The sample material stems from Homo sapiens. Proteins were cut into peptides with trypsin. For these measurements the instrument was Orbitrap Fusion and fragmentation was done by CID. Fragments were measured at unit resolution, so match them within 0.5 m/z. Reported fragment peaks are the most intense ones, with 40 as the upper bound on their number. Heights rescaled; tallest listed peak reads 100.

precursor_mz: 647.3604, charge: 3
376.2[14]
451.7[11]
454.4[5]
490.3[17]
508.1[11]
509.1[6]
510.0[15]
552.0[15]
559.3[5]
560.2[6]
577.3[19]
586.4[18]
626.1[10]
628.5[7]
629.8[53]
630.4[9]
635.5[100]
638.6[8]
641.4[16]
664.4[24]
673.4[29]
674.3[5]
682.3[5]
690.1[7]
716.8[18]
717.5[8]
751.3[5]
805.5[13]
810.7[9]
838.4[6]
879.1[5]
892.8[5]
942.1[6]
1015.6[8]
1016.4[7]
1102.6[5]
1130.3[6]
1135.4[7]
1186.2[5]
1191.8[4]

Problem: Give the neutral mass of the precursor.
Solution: It comes to 1939.059 Da, via (m/z − 1.00728) × 3.

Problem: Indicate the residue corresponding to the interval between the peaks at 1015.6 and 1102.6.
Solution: The spacing comes out at 87.0. That corresponds to serine (S), residue mass 87.0.

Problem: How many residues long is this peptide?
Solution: It has 14 residues.

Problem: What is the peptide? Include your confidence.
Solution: (tmt)-SLLFDPLSSSSSNK(tmt), confident, 99%

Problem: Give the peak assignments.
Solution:
ion	m/z
y1	376.2
y2	490.3
y3	577.3
y4	664.4
y5	751.3
y6	838.4
y9	1135.4
y10²⁺	626.1
b5	805.5
b6²⁺	451.7
b7	1015.6
b7²⁺	508.1
b8	1102.6
b8²⁺	552.0
b11²⁺	682.3
y7-H2O²⁺	454.4
b9-H2O²⁺	586.4
b10-H2O²⁺	629.8
b12-H2O²⁺	716.8
prec-H2O³⁺	641.4